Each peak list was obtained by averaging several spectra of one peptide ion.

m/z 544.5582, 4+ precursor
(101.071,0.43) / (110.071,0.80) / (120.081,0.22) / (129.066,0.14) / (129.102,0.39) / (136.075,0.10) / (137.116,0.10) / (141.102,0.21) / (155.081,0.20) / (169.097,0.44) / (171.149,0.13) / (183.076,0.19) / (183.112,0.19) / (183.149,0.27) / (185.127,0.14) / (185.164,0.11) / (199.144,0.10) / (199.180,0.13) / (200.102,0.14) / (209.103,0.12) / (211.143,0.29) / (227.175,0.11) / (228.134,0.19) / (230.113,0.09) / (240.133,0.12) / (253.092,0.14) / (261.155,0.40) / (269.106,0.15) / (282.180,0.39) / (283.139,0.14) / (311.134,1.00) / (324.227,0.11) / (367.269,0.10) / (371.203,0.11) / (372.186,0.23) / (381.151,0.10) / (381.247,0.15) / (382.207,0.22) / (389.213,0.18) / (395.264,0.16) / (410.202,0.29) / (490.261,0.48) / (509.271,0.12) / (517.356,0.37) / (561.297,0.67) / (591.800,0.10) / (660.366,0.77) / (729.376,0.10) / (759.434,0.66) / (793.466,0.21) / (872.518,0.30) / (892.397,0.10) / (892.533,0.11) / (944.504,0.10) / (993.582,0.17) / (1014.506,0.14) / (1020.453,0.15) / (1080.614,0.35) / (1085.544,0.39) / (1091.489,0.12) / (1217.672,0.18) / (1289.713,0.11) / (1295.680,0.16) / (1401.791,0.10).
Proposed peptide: GAVETAEK[+8.0142]LDAPLIVVATQGGK [0.90]
Molecular formula: C89[13C]6H163N23[15N]2O32 | Bond coverage: 9 of 21 | Order not shown by the fragments: G1-A2, E4-L13, G20-K22
Assigned peaks:
  101.071 a2
  129.066 b2
  129.102 y1-H2O
  228.134 b3
  261.155 y3
  282.180 APL internal
  324.227 PLI internal
  371.203 y4-H2O
  372.186 y4-NH3
  389.213 y4
  395.264 APLI internal
  490.261 y5
  561.297 y6
  660.366 y7
  759.434 y8
  872.518 y9

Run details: Source species: Escherichia coli. Fragmentation by HCD.